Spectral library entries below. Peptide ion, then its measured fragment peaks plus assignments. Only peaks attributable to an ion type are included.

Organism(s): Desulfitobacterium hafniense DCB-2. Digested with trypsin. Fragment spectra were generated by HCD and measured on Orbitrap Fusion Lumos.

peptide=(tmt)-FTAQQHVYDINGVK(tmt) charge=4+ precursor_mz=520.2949
101.072(2) "imm Q"; 110.072(26) "imm H"
136.077(2) "imm Y"; 144.078(1) "int NG-CO"
172.073(2) "int NG"; 209.141(3) "int HV-CO"
230.172(9) "cleaved tag"; 237.136(3) "int HV"
279.099(1) "int YD"; 359.252(2) "y1-NH3"
376.279(100) "y1"; 377.242(3) "b1"
378.168(2) "int VYD"; 460.280(2) "b2-H2O"
462.752(2) "b6-H2O^2+"; 463.245(3) "b6-NH3^2+"
471.757(40) "b6^2+"; 475.348(8) "y2"
478.290(7) "b2"; 512.781(1) "b7-NH3^2+"
515.228(5) "int HVYD"; 532.370(16) "y3"
549.328(12) "b3"; 602.824(5) "b8^2+"
629.387(2) "y4-NH3"; 646.413(3) "y4"
649.392(3) "a4"; 651.826(3) "b9-NH3^2+"
660.337(43) "b9^2+"; 677.387(19) "b4"
716.881(2) "b10^2+"; 777.451(6) "a5"
787.436(1) "b5-H2O"; 788.422(1) "b5-NH3"
802.412(2) "b12^2+"; 805.446(49) "b5"
914.510(1) "a6"; 942.506(5) "b6"
1041.575(1) "b7"
Match confidence: confident

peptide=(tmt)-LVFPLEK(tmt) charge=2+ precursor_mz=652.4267
120.081(3) "imm F"; 183.150(4) "int PL-CO"
211.145(4) "int PL"; 217.135(2) "int FP-CO"
219.149(2) "int VF-CO"; 230.171(100) "cleaved tag"
245.130(3) "int FP"; 247.145(2) "int VF"
315.261(31) "a1"; 340.189(4) "int PLE"
343.256(74) "b1"; 376.278(27) "y1"
414.330(14) "a2"; 442.326(61) "b2"
487.258(2) "int FPLE"; 487.311(2) "y2-H2O"
505.322(20) "y2"; 561.400(12) "a3"
589.395(40) "b3"; 618.406(9) "y3"
686.449(1) "b4"; 697.449(2) "y4-H2O"
715.459(88) "y4"; 771.538(2) "a5"
799.532(5) "b5"; 844.517(2) "y5-H2O"
862.529(41) "y5"; 900.581(2) "a6"
928.576(7) "b6"; 961.598(20) "y6"
Match confidence: confident

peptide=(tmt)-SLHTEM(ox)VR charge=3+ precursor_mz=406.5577
110.072(100) "imm H"; 112.088(2) "imm R-NH3"
158.094(9) "y1-NH3"; 175.120(24) "y1"
203.104(5) "int TE-CO"; 213.088(3) "int TE-H2O"
230.172(13) "cleaved tag"; 231.099(6) "int TE"
257.162(8) "y2-NH3"; 274.189(9) "y2"
284.178(14) "b3^2+"; 289.209(13) "a1"
317.205(69) "b1"; 325.697(9) "b4-H2O^2+"
334.703(8) "b4^2+"; 357.227(24) "y3-CH4SO"
385.226(3) "prec-CH4SO^3+"; 390.219(7) "b5-H2O^2+"
399.224(3) "b5^2+"; 402.294(38) "a2"
412.279(7) "b2-H2O"; 421.225(3) "y3"
430.289(84) "b2"; 486.270(25) "y4-CH4SO"
539.354(6) "a3"; 550.268(4) "y4"
567.349(9) "b3"; 587.318(41) "y5-CH4SO"
651.316(5) "y5"; 724.377(3) "y6-CH4SO"
Match confidence: confident

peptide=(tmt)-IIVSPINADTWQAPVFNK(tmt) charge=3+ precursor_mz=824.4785
158.093(3) "int NA-CO"; 159.093(53) "imm W"
169.098(4) "int AP"; 169.135(21) "int PV-CO"
183.150(6) "int PI-CO"; 186.088(8) "int NA"
197.130(10) "int PV"; 200.104(3) "int QA"
211.145(3) "int PI"; 217.083(5) "int DT"
230.172(41) "cleaved tag"; 260.141(7) "int TW-CO"
270.110(3) "int ADT-H2O"; 288.121(3) "int ADT"
288.136(5) "int TW"; 301.116(4) "int NAD"
315.147(6) "int WQ"; 315.261(10) "a1"
325.189(12) "int PIN"; 343.257(26) "b1"
376.278(19) "y1"; 402.164(3) "int NADT"
417.261(5) "y5^2+"; 428.346(4) "a2"
456.341(37) "b2"; 473.295(4) "y2-NH3"
490.322(32) "y2"; 511.254(5) "int PINAD"
527.415(4) "a3"; 555.410(46) "b3"
614.448(3) "a4"; 620.365(3) "y3-NH3"
624.432(26) "b4-H2O"; 637.391(56) "y3"
642.443(77) "b4"; 721.485(3) "b5-H2O"
736.460(13) "y4"; 739.496(3) "b5"
816.488(4) "y5-NH3"; 833.513(100) "y5"
852.580(35) "b6"; 904.550(29) "y6"
938.629(3) "a7"; 966.624(18) "b7"
1015.584(7) "y7-NH3"; 1032.609(8) "y7"
1037.661(10) "b8"; 1152.688(22) "b9"
1218.693(3) "y8"; 1235.725(13) "b10-H2O"
1253.735(15) "b10"
Match confidence: confident

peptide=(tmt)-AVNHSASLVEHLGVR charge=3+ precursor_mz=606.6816
110.072(62) "imm H"; 175.120(12) "y1"
223.157(4) "int HL-CO"; 230.172(8) "cleaved tag"
249.100(4) "int EH-H2O"; 251.152(7) "int HL"
267.111(7) "int EH"; 273.214(4) "a1"
291.182(4) "y5^2+"; 301.210(13) "b1"
317.682(8) "b4-NH3^2+"; 326.195(32) "b4^2+"
331.211(11) "y3"; 360.706(32) "b5-H2O^2+"
361.196(4) "b5-NH3^2+"; 366.180(5) "int VEH"
369.712(26) "b5^2+"; 380.196(4) "int EHL"
396.225(14) "b6-H2O^2+"; 400.279(17) "b2"
405.231(10) "b6^2+"; 439.741(34) "b7-H2O^2+"
444.296(14) "y4"; 448.747(16) "b7^2+"
486.328(9) "a3"; 496.284(6) "b8-H2O^2+"
514.323(100) "b3"; 564.329(4) "y5-NH3"
581.356(30) "y5"; 601.013(4) "prec-NH3^3+"
623.388(5) "a4"; 651.383(9) "b4"
692.389(4) "y6-H2O"; 710.399(31) "y6"
809.467(33) "y7"; 922.553(15) "y8"
992.567(4) "y9-NH3"; 1009.585(33) "y9"
1080.623(26) "y10"; 1167.655(17) "y11"
Match confidence: confident

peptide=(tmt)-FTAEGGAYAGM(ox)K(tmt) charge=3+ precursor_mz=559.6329
102.056(8) "imm E"; 136.076(100) "imm Y"
207.114(6) "int AY-CO"; 230.162(10) "y2-CH4SO^2+"
230.172(55) "cleaved tag"; 235.109(8) "int AY"
258.672(9) "y3-CH4SO^2+"; 262.161(9) "y2^2+"
290.673(5) "y3^2+"; 376.278(69) "y1"
377.241(8) "b1"; 459.317(6) "y2-CH4SO"
478.289(15) "b2"; 516.338(43) "y3-CH4SO"
523.313(5) "y2"; 549.328(17) "b3"
580.336(23) "y3"; 587.375(36) "y4-CH4SO"
650.372(5) "a4"; 651.375(14) "y4"
678.370(16) "b4"; 735.392(14) "b5"
750.438(6) "y5-CH4SO"; 792.413(59) "b6"
835.457(17) "a7"; 863.451(64) "b7"
1026.515(7) "b8"
Match confidence: confident